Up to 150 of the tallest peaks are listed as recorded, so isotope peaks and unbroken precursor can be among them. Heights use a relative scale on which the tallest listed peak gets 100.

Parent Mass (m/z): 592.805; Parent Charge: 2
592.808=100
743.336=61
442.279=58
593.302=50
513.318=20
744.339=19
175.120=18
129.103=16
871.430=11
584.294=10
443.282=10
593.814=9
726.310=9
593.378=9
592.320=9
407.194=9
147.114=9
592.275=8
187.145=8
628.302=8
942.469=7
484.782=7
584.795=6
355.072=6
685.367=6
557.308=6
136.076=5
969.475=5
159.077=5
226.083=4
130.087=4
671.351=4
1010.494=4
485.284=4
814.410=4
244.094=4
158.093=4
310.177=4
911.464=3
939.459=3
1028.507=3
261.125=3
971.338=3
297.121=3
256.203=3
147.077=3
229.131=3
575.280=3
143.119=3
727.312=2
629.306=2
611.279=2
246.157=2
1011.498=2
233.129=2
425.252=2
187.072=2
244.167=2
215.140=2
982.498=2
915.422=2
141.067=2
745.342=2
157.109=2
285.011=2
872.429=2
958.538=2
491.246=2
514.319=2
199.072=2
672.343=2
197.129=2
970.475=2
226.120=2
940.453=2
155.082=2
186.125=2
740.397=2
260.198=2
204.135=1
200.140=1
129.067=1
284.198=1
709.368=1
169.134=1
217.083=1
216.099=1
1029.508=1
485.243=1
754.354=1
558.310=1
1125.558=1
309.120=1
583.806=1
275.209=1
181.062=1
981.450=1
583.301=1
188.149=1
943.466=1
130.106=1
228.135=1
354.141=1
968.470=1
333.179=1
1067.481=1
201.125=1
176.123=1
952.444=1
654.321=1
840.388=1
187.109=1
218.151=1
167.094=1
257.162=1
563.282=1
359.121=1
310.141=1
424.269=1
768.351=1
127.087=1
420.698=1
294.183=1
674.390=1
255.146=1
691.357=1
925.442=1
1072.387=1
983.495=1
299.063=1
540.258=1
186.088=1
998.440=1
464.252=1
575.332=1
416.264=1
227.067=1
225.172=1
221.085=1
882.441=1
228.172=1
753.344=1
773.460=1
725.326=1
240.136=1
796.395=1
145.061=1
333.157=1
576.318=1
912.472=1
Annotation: 175.120: y1+; 246.157: y2+; 442.279: y4+; 557.308: y5+; 915.422: y8+; 1028.507: y9+; 628.302: b5+; 743.336: b6+; 840.388: b7+; 420.698: b7++; 939.459: b8+; 1010.494: b9+; 157.109: y1-H2O+; 158.093: y1-NH3+; 229.131: y2-NH3+; 424.269: y4-H2O+; 425.252: y4-NH3+; 654.321: y6-H2O+; 611.279: b5-NH3+; 725.326: b6-H2O+; 726.310: b6-NH3+; 911.464: a8+; 982.498: a9+; 583.806: parent-H2O++; 584.294: parent-NH3++; 592.808: parent++; 169.134: int. PV-CO; 197.129: int. PV; 200.140: int. LN-CO; 216.099: int. NE-CO; 226.083: int. NE-H2O; 228.135: int. LN; 244.094: int. NE; 359.121: int. NED; 176.123: y1+ iso1; 443.282: y4+ iso1; 558.310: y5+ iso1; 584.795: parent-NH3++ iso1; 629.306: b5+ iso1; 727.312: b6-NH3+ iso1; 744.339: b6+ iso1; 745.342: b6+ iso2; 912.472: a8+ iso1; 983.495: a9+ iso1; 1011.498: b9+ iso1; 1029.508: y9+ iso1
Candidate sequences: {"RLNEDDPVAR": 0.99}
Modified residues: none
Calculated monoisotopic mass: 1183.5945 Da
Explained intensity: 53%
Bonds covered: 7 of 9
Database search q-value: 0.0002
Observed mass: 1183.595 Da
Residues whose order the peaks leave open: N3-D5

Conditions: Protease: trypsin. MS2 spectra: HCD, acquired on Orbitrap Fusion.